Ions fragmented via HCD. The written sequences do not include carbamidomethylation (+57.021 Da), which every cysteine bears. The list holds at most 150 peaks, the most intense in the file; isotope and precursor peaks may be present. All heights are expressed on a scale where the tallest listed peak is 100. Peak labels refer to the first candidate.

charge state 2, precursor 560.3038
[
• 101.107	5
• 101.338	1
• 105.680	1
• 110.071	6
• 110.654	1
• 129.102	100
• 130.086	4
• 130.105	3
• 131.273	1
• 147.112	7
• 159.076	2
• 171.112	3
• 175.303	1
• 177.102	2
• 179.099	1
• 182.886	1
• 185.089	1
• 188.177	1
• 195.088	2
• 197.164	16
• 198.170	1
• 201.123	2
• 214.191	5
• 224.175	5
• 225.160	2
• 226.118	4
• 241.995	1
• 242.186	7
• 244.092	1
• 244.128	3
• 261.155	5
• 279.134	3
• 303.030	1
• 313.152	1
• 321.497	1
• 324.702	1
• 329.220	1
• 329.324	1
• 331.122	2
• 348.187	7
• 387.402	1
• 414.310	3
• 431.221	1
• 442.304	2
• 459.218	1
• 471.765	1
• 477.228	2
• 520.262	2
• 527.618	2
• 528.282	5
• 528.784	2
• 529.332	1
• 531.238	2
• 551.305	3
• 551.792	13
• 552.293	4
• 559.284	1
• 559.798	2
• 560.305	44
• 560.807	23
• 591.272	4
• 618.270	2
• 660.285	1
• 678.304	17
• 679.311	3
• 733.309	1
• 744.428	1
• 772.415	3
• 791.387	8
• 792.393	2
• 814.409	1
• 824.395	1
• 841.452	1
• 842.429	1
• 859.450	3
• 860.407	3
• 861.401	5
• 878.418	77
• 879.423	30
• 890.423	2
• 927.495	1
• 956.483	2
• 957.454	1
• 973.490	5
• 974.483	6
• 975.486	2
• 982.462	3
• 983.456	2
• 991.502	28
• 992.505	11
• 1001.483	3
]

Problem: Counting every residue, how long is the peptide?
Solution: Length: 10 residues.

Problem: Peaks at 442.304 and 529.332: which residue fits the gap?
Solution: The distance between the peaks is 87.028, which fits the residue mass of serine (S), 87.032.

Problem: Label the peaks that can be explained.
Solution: 147.11 is y1 +K; 261.16 is y2 +N; 348.19 is y3 +S; 477.23 is y4 +E; 591.27 is y5 +N; 678.30 is y6 +S; 791.39 is y7 +L; 878.42 is y8 +S; 991.50 is y9 +I; 242.19 is b2 +KI; 329.22 is b3 +S; 442.30 is b4 +L; 529.33 is b5 +S; 772.42 is b7 +NE; 859.45 is b8 +S; 973.49 is b9 +N; 129.10 is y1-H2O; 130.09 is y1-NH3; 244.13 is y2-NH3; 459.22 is y4-H2O; 860.41 is y8-H2O; 861.40 is y8-NH3; 974.48 is y9-NH3; 224.18 is b2-H2O; 225.16 is b2-NH3; 842.43 is b8-NH3; 101.11 is a1; 214.19 is a2; 414.31 is a4; 744.43 is a7; 551.79 is parent-NH3++; 560.31 is parent++; 201.12 is int IS; 244.09 is int NE; 331.12 is int SNE; 130.11 is y1-H2O isotope; 552.29 is parent-NH3++ isotope; 560.81 is parent++ isotope; 679.31 is y6 isotope; 792.39 is y7 isotope; 879.42 is y8 isotope; 975.49 is y9-NH3 isotope; 992.51 is y9 isotope

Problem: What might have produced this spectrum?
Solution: KISLSNESNK, secure, 99%

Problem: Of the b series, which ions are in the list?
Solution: b2, b3, b4, b5, b7, b8 and b9.

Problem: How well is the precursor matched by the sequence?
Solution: Theoretical m/z 560.3039; mass error -0.1 ppm.

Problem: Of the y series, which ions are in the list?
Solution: y1, y2, y3, y4, y5, y6, y7, y8 and y9.